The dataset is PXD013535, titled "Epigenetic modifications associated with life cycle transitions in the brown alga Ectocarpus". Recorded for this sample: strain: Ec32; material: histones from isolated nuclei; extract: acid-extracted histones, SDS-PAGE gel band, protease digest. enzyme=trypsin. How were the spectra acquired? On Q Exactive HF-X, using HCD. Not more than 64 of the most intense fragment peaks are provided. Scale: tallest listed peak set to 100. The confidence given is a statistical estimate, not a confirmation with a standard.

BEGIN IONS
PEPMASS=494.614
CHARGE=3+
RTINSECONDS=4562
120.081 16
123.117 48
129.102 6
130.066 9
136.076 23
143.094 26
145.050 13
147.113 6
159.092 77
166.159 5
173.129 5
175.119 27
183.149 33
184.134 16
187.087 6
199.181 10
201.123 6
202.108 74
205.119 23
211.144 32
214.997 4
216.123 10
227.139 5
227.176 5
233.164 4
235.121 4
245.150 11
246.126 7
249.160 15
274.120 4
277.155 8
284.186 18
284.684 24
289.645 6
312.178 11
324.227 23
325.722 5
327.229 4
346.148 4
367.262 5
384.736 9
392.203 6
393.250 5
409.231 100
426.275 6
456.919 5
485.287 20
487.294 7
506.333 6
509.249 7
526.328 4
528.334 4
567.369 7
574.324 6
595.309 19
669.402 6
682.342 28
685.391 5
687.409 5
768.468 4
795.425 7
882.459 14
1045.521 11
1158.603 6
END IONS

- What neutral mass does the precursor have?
  From (m/z − 1.00728) × 3 we get 1480.820 Da.

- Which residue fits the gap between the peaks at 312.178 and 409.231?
  A difference of 97.053 is observed; it matches proline (P), residue mass 97.053.

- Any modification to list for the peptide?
  No, there is none to report.

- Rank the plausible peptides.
  #1 LPLLYSLSWPHR	99%

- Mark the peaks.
  y_1 at 175.119, y_2 at 312.178, y_3 at 409.231, y_3²⁺ at 205.119, y_4 at 595.309, y_5 at 682.342, y_6 at 795.425, y_7 at 882.459, y_8 at 1045.521, y_9 at 1158.603, y_11³⁺ at 456.919, b_2 at 211.144, b_3 at 324.227, b_6 at 687.409, y_3-NH3 at 392.203, y_4-NH3²⁺ at 289.645, b_6-H2O at 669.402, a_2 at 183.149, internal-SL-CO at 173.129, internal-LL-CO at 199.181, internal-SL at 201.123, internal-LL at 227.176, internal-PH at 235.121, internal-SW-CO at 246.126, internal-LY-CO at 249.160, internal-SW at 274.120, internal-LY at 277.155, internal-PLLY at 487.294, internal-PLLYS at 574.324, Y immonium at 136.076, W immonium at 159.092